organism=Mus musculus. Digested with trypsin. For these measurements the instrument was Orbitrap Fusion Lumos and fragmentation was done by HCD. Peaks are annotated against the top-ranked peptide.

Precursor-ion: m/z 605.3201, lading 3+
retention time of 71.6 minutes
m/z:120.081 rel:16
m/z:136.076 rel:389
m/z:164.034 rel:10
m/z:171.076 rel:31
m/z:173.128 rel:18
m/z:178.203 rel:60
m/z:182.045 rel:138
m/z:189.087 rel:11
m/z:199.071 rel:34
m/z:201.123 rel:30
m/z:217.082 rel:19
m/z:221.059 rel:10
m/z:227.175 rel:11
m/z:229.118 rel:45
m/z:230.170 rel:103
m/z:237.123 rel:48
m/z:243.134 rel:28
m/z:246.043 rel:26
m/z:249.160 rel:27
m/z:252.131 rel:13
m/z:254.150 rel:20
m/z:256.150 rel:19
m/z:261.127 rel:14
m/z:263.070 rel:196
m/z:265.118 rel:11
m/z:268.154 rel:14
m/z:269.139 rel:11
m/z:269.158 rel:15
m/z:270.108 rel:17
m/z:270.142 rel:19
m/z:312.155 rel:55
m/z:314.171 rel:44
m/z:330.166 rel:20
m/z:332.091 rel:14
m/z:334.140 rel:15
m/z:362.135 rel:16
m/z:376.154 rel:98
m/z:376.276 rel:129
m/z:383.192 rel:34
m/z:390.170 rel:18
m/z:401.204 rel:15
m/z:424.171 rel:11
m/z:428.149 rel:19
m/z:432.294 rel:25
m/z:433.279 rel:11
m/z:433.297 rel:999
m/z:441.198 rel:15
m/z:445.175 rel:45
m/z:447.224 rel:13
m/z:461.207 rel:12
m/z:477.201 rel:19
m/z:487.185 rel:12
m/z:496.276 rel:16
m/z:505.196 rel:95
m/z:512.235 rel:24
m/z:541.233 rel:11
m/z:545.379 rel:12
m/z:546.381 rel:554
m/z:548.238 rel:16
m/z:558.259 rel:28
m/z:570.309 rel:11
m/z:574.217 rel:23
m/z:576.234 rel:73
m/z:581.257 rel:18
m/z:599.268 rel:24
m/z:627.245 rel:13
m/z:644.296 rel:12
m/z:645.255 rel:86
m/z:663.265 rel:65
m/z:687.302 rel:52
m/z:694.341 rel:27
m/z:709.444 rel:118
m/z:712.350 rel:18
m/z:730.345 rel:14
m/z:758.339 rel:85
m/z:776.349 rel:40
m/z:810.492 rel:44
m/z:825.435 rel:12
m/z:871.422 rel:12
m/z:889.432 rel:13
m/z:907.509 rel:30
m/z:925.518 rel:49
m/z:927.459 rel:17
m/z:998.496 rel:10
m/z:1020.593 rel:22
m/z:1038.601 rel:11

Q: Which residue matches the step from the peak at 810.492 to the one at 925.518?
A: Spacing 115.026 -> aspartate (D), residue mass 115.027.

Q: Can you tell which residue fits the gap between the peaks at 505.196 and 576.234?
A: Here the gap is 71.038, a match for alanine (A) with its residue mass of 71.037.

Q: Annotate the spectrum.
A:
imm Y 136.076
internal-SI-CO 173.128
internal-DT-CO 189.087
b2-CH4SO 199.071
internal-SI 201.123
internal-DT 217.082
internal-IL 227.175
internal-LD 229.118
whole tag 230.170
internal-TY-CO 237.123
internal-LE 243.134
internal-M(ox)L 261.127
b2 263.070
internal-TY 265.118
b3-CH4SO 312.155
internal-LEA 314.171
internal-LDT 330.166
b3 376.154
y1 376.276
internal-M(ox)LE 390.170
internal-LEAS 401.204
y2 433.297
b4-CH4SO 441.198
internal-M(ox)LEA 461.207
a4 477.201
b4-H2O 487.185
b4 505.196
b5-CH4SO 512.235
y3 546.381
a5 548.238
b5 576.234
b6-CH4SO 599.268
b6-H2O 645.255
b6 663.265
y4 709.444
b7-CH4SO 712.350
b7-H2O 758.339
b7 776.349
y5 810.492
b8-CH4SO 825.435
b8-H2O 871.422
b8 889.432
y6-H2O 907.509
y6 925.518
y7-H2O 1020.593
y7 1038.601

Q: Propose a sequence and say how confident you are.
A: DM(ox)LEASILDTYLGK(tmt)
Assignment confidence: confident

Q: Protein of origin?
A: T-complex protein 1 subunit theta (Cct8, P42932), residues 491 to 504; it is shared, with other genes numbering 1.

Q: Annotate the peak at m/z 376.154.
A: m/z 376.154 corresponds to b3, i.e. the first 3 residues (DML), charge 1+.

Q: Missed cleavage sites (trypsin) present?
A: No.

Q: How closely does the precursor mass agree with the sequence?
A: The calculated value is m/z 605.3200, and the resulting error is +0.1 ppm.